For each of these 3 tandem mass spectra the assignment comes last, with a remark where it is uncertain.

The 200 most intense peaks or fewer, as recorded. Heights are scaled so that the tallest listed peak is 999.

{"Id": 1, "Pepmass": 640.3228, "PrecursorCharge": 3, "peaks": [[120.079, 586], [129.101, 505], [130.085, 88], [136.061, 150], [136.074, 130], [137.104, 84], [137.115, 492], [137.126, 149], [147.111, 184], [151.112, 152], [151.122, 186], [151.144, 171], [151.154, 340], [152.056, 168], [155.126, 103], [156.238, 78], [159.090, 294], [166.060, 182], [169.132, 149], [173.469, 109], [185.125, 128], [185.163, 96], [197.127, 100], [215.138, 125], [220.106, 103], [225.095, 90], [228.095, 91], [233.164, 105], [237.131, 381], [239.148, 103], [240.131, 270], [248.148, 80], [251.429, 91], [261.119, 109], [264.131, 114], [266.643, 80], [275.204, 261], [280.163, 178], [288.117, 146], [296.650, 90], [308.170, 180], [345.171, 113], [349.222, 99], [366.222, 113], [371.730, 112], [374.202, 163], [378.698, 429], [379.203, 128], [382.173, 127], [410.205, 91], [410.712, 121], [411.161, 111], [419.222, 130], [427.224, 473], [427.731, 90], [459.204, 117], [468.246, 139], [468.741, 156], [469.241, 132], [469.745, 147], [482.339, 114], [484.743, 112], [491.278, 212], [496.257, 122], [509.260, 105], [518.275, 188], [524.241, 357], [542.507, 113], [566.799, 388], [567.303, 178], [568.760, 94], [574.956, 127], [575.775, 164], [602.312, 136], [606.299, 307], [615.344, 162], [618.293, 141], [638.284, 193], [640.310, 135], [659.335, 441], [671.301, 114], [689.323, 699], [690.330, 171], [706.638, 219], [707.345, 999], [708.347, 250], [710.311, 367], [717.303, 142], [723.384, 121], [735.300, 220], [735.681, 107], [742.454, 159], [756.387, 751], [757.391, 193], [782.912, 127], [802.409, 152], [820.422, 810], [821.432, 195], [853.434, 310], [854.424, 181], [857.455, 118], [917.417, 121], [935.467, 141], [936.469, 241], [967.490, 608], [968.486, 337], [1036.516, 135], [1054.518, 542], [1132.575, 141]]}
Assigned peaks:
147.111  y1
275.204  y2
491.278  y4
606.299  y5
707.345  y6
820.422  y7
410.712  y7^2
967.490  y8
1054.518  y9
638.284  b5
129.101  y1-H2O
130.085  y1-NH3
237.131  y4-H2O^2
689.323  y6-H2O
345.171  y6-H2O^2
802.409  y7-H2O
1036.516  y9-H2O
575.775  y10-NH3^2
782.912  y14-H3PO4^2
239.148  b2-H2O
240.131  b2-NH3
120.079  b2-H2O^2
735.300  b6-NH3
427.731  b8-H3PO4^2
640.310  parent^3
690.330  y6-H2O iso1
708.347  y6 iso1
821.432  y7 iso1
968.486  y8 iso1
Interpretation: QKS(ph)LTNLSFLTDSEKK [probable, 90%]; else QKSLT(ph)NLSFLTDSEKK [unlikely, 10%]
Chemical formula: C80H136N21O31P; Precursor mass error: +0.9 ppm; Bonds covered: 9 of 15; Order not shown by the fragments: Q1-T5, N6-L7, S13-E14

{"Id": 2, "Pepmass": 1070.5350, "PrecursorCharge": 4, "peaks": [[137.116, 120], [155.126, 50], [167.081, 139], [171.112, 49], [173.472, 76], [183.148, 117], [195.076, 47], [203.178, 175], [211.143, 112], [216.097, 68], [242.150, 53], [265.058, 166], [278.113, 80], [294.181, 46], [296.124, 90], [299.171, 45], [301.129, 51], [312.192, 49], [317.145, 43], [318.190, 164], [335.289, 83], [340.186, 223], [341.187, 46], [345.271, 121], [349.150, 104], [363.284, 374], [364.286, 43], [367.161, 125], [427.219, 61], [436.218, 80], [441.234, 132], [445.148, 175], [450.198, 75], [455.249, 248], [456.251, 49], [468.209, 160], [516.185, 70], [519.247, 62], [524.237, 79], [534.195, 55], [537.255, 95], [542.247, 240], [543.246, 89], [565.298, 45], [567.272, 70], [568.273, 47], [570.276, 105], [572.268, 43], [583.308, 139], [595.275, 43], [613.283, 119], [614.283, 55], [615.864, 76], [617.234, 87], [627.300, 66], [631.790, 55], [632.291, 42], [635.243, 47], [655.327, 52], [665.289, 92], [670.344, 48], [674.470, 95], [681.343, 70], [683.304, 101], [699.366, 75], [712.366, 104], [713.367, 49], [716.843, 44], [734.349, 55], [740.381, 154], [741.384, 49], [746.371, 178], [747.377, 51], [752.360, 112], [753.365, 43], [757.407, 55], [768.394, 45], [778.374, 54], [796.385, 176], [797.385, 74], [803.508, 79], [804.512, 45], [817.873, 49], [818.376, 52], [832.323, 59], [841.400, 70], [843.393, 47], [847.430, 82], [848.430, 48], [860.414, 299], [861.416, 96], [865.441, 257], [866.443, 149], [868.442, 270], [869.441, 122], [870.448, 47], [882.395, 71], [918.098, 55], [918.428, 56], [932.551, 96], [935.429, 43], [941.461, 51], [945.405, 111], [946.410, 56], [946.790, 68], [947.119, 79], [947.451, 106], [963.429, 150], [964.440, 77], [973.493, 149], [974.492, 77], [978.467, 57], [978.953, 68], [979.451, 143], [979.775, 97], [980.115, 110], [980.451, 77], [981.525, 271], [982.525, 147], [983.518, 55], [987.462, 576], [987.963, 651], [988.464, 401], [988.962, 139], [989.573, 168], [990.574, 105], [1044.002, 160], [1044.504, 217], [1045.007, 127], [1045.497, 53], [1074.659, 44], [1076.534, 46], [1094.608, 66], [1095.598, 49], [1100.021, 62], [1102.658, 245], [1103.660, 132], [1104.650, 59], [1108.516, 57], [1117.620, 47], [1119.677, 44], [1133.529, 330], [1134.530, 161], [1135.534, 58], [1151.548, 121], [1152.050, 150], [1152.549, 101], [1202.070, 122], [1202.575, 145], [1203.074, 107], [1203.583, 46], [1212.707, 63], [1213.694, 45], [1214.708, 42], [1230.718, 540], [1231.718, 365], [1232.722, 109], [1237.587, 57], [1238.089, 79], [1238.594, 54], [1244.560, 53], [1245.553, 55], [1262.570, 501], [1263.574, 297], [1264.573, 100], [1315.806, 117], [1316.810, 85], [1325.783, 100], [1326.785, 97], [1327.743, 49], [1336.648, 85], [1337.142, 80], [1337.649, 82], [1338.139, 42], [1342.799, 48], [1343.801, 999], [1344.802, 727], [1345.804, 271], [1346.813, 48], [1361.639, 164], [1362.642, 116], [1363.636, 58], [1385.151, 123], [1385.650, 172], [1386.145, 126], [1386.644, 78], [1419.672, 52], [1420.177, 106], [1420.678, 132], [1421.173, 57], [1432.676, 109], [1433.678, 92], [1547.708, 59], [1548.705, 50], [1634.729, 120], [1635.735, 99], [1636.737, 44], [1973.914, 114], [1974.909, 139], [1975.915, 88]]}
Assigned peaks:
155.126  y1
318.190  y2
455.249  y3
583.308  y4
746.371  y5
860.414  y6
973.493  y7
1133.529  y8
567.272  y8^2
1262.570  y9
631.790  y9^2
1361.639  y10
1432.676  y11
716.843  y11^2
1547.708  y12
1634.729  y13
817.873  y13^2
882.395  y14^2
1973.914  y16
987.462  y16^2
1044.002  y17^2
1151.548  y19^2
1202.070  y20^2
1237.587  y21^2
1336.648  y23^2
979.451  y25^3
363.284  b3
674.470  b6
803.508  b7
932.551  b8
989.573  b9
1102.658  b10
1230.718  b11
615.864  b11^2
1343.801  b12
137.116  y1-H2O
565.298  y4-H2O
843.393  y6-NH3
1244.560  y9-H2O
1245.553  y9-NH3
978.953  y16-NH3^2
1419.672  y25-H3PO4^2
345.271  b3-H2O
1212.707  b11-H2O
1213.694  b11-NH3
1325.783  b12-H2O
335.289  a3
1074.659  a10
1315.806  a12
171.112  GL internal
183.148  IP-CO internal
211.143  IP internal
216.097  SQ internal
242.150  LQ internal
265.058  PS(ph) internal
278.113  NY internal
294.181  IPT-H2O internal
299.171  GLQ internal
301.129  HY internal
312.192  IPT internal
317.145  TSQ internal
340.186  PLE internal
427.219  PLES internal
441.234  PTLE internal
534.195  PS(ph)PTA internal
542.247  PLESD internal
570.276  PTLEE internal
613.283  PLESDA internal
627.300  PTLEEG internal
635.243  PS(ph)PTAT internal
341.187  PLE internal iso1
364.286  b3 iso1
456.251  y3 iso1
543.246  PLESD internal iso1
614.283  PLESDA internal iso1
632.291  y9^2 iso1
747.377  y5 iso1
804.512  b7 iso1
818.376  y13^2 iso1
861.416  y6 iso1
974.492  y7 iso1
979.775  y25^3 iso1
980.115  y25^3 iso2
980.451  y25^3 iso3
987.963  y16^2 iso1
988.464  y16^2 iso2
988.962  y16^2 iso3
990.574  b9 iso1
1044.504  y17^2 iso1
1045.007  y17^2 iso2
1045.497  y17^2 iso3
1103.660  b10 iso1
1104.650  b10 iso2
1134.530  y8 iso1
1135.534  y8 iso2
1152.050  y19^2 iso1
1152.549  y19^2 iso2
1202.575  y20^2 iso1
1203.074  y20^2 iso2
1203.583  y20^2 iso3
1214.708  b11-NH3 iso1
1231.718  b11 iso1
1232.722  b11 iso2
1238.089  y21^2 iso1
1238.594  y21^2 iso2
1263.574  y9 iso1
1264.573  y9 iso2
1316.810  a12 iso1
1326.785  b12-H2O iso1
1337.142  y23^2 iso1
1337.649  y23^2 iso2
1338.139  y23^2 iso3
1344.802  b12 iso1
1345.804  b12 iso2
1346.813  b12 iso3
1362.642  y10 iso1
1363.636  y10 iso2
1420.177  y25-H3PO4^2 iso1
1420.678  y25-H3PO4^2 iso2
1421.173  y25-H3PO4^2 iso3
1433.678  y11 iso1
1548.705  y12 iso1
1635.735  y13 iso1
1636.737  y13 iso2
1974.909  y16 iso1
1975.915  y16 iso2
Interpretation: K(+8)IIPTLEEGLQLPS(ph)PTATSQLPLESDAVEC(cam)LNYQHYK(+8) [probable, 95%]
Chemical formula: C174[13C]12H297N42[15N]4O64PS; Precursor mass error: -0.8 ppm; Bonds covered: 28 of 36; Order not shown by the fragments: K1-I3, P4-L6, P13-S14, P15-T16, S19-Q20, P22-L23

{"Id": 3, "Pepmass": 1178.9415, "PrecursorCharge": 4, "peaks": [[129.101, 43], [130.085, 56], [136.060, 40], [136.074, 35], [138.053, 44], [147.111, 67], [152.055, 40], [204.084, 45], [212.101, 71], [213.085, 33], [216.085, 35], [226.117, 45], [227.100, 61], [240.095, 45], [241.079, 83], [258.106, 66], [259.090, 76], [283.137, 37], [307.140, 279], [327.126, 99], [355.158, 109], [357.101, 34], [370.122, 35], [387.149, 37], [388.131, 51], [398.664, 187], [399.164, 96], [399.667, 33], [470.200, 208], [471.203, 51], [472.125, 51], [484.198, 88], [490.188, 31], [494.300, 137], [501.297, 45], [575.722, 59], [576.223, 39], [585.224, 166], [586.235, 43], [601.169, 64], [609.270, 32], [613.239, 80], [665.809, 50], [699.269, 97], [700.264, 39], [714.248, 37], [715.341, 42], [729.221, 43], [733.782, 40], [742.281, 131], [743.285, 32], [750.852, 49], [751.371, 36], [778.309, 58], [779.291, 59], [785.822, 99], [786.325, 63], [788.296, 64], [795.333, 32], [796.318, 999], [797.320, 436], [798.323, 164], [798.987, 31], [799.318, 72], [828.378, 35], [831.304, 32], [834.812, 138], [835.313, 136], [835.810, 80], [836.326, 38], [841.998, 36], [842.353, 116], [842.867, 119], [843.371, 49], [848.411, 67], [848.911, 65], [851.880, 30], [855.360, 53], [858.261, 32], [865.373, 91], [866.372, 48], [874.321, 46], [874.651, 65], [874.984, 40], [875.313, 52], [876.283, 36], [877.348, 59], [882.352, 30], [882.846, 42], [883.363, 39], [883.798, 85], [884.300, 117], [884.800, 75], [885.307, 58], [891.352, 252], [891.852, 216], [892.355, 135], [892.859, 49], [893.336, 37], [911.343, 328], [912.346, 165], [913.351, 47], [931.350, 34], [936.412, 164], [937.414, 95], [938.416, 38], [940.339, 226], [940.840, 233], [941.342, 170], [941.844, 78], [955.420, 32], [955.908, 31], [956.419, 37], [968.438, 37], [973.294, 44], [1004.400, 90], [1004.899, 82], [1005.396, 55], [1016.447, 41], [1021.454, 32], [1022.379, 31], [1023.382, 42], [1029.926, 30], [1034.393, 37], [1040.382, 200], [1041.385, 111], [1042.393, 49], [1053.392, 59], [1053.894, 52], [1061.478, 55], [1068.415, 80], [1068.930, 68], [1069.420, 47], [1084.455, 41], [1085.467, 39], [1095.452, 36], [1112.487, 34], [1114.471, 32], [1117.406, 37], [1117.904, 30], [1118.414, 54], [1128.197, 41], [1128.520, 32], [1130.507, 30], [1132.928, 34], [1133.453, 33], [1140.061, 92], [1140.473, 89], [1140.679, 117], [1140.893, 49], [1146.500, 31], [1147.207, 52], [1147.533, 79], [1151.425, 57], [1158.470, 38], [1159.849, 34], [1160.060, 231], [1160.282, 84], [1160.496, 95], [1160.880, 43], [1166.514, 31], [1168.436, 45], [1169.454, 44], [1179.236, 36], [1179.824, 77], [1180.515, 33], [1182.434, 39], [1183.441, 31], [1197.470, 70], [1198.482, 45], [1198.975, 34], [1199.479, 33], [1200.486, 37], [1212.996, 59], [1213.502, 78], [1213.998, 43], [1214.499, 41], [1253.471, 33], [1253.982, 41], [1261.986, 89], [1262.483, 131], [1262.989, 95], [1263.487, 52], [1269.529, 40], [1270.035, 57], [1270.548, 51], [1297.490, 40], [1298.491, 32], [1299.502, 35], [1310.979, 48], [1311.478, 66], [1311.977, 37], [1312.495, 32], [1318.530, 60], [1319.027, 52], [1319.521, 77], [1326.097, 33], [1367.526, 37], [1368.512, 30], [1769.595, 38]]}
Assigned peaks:
147.111  y1
307.140  y2
470.200  y3
585.224  y4
699.269  y5
796.318  y6
398.664  y6^2
911.343  y7
1040.382  y8
1168.436  y9
1297.490  y10
1034.393  b9
883.798  b15^2
940.339  b16^2
1053.392  b18^2
1117.406  b19^2
788.296  b20^3
831.304  b21^3
1310.979  b22^2
874.321  b22^3
1367.526  b23^2
1182.434  b30^3
129.101  y1-H2O
130.085  y1-NH3
778.309  y6-H2O
779.291  y6-NH3
893.336  y7-H2O
1022.379  y8-H2O
1151.425  y9-NH3
575.722  y9-H2O^2
1368.512  y23-H3PO4^2
865.373  b8-H3PO4
936.412  b9-H3PO4
733.782  b13-H3PO4^2
834.812  b15-H3PO4^2
891.352  b16-H3PO4^2
931.350  b16-H2O^2
1004.400  b18-H3PO4^2
1068.415  b19-H3PO4^2
1132.928  b20-H3PO4^2
1197.470  b21-H3PO4^2
1261.986  b22-H3PO4^2
1318.530  b23-H3PO4^2
212.101  PN internal
213.085  DP internal
227.100  PE internal
240.095  EQ-H2O internal
241.079  EE-H2O internal
258.106  EQ internal
259.090  EE internal
327.126  DPN internal
355.158  PEQ internal
370.122  EEE-H2O internal
387.149  EQE internal
388.131  EEE internal
484.198  PEQE internal
490.188  PNDY internal
613.239  PEQEE internal
742.281  PEQEEE internal
136.074  Y immonium
399.164  y6^2 iso1
399.667  y6^2 iso2
471.203  y3 iso1
576.223  y9-H2O^2 iso1
586.235  y4 iso1
700.264  y5 iso1
743.285  PEQEEE internal iso1
797.320  y6 iso1
798.323  y6 iso2
799.318  y6 iso3
835.313  b15-H3PO4^2 iso1
835.810  b15-H3PO4^2 iso2
866.372  b8-H3PO4 iso1
874.651  b22^3 iso1
874.984  b22^3 iso2
875.313  b22^3 iso3
884.300  b15^2 iso1
884.800  b15^2 iso2
885.307  b15^2 iso3
891.852  b16-H3PO4^2 iso1
892.355  b16-H3PO4^2 iso2
892.859  b16-H3PO4^2 iso3
912.346  y7 iso1
913.351  y7 iso2
937.414  b9-H3PO4 iso1
938.416  b9-H3PO4 iso2
940.840  b16^2 iso1
941.342  b16^2 iso2
941.844  b16^2 iso3
1004.899  b18-H3PO4^2 iso1
1005.396  b18-H3PO4^2 iso2
1041.385  y8 iso1
1042.393  y8 iso2
1053.894  b18^2 iso1
1068.930  b19-H3PO4^2 iso1
1069.420  b19-H3PO4^2 iso2
1117.904  b19^2 iso1
1118.414  b19^2 iso2
1169.454  y9 iso1
1262.483  b22-H3PO4^2 iso1
1262.989  b22-H3PO4^2 iso2
1263.487  b22-H3PO4^2 iso3
1298.491  y10 iso1
1299.502  y10 iso2
1311.478  b22^2 iso1
1311.977  b22^2 iso2
1312.495  b22^2 iso3
1319.027  b23-H3PO4^2 iso1
1319.521  b23-H3PO4^2 iso2
Interpretation: SETQHRGS(ph)APHS(ph)ESDLPEQEEEILGS(ph)DDDEQEDPNDYC(cam)K [possible, 40%]; else S(ph)ETQHRGSAPHS(ph)ESDLPEQEEEILGS(ph)DDDEQEDPNDYC(cam)K [unlikely, 15%]; else SET(ph)QHRGSAPHS(ph)ESDLPEQEEEILGS(ph)DDDEQEDPNDYC(cam)K [unlikely, 15%]; else SETQHRGS(ph)APHSES(ph)DLPEQEEEILGS(ph)DDDEQEDPNDYC(cam)K [unlikely, 10%]

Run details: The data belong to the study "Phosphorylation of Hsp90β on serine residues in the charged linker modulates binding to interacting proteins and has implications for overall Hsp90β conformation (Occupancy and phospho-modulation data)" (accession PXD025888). Derived from Homo sapiens. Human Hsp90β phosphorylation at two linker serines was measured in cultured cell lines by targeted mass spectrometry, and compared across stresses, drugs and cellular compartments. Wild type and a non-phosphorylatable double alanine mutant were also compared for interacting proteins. Data were collected on Orbitrap Fusion.